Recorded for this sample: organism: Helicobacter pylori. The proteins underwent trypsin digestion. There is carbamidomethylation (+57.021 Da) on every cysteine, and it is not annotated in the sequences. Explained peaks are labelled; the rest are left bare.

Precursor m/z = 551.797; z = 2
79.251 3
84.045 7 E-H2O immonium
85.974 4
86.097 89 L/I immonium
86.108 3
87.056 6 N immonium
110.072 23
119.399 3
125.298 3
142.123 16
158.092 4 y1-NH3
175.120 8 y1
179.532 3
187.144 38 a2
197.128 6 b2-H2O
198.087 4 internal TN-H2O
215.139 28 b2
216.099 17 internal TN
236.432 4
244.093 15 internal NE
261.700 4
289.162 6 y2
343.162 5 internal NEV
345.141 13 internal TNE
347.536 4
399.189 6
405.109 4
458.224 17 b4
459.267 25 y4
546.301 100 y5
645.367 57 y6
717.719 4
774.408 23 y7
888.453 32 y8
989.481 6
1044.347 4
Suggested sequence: ITNEVSGINR [confident, 99%]
Molecular formula: C45H79N15O17
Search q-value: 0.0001
Protein match: GMP synthase [glutamine-hydrolyzing] (guaA, O25165)
Neutral mass: 1101.579 Da
Stretches of unproven order: I1-T2, G7-I8